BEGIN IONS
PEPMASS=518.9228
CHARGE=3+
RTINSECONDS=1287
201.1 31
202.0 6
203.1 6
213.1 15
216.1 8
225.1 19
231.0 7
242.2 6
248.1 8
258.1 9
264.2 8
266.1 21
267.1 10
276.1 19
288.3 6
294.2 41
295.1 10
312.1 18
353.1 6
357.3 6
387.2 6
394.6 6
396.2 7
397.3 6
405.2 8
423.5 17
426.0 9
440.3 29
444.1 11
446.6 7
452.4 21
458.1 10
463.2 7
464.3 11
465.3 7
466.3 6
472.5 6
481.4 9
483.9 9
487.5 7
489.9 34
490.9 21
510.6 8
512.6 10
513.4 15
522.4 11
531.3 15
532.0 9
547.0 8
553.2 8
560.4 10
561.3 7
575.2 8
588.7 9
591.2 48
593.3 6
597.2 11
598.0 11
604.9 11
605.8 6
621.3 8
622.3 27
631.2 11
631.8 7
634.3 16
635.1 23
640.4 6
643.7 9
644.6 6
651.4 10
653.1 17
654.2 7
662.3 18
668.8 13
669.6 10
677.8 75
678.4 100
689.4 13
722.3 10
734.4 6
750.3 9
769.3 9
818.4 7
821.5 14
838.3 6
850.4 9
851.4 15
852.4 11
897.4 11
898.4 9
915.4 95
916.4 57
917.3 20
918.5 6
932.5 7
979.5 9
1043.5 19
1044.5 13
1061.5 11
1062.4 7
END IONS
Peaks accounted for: {"201.1": "b_2", "276.1": "y_2-H2O", "288.3": "b_3", "294.2": "y_2", "357.3": "b_4-H2O", "405.2": "y_3-H2O", "489.9": "y_12+++ or b_9-NH3++", "522.4": "y_8++", "560.4": "y_4", "591.2": "y_9++", "622.3": "b_6-H2O or b_11-H2O++", "631.2": "b_11++", "634.3": "y_10++", "640.4": "b_6", "677.8": "y_11++", "689.4": "y_5", "734.4": "y_12++", "818.4": "y_6", "915.4": "y_7", "916.4": "y_7 13C", "1043.5": "y_8", "1044.5": "y_8 13C"}
ID: SLSSHKPEEHEFK [99%]
Modified residues: none
Theoretical neutral mass: 1553.7474 Da
Precursor mass error: -0.5 ppm
Bond coverage: 10 of 12
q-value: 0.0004
Measured neutral mass: 1553.747 Da
Termini: one end was not made by the enzyme

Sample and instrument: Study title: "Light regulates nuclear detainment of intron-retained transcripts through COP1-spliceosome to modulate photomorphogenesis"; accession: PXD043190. Organism: Arabidopsis thaliana. Recorded for this sample: genotype: DCS6 overexpression (YFP tag); treatment: immunoprecipitation bait DCS6 (YFP tag). The digest was prepared with trypsin. Instrument and fragmentation method: Orbitrap Fusion, HCD. Fragment m/z values are accurate only to about 0.5.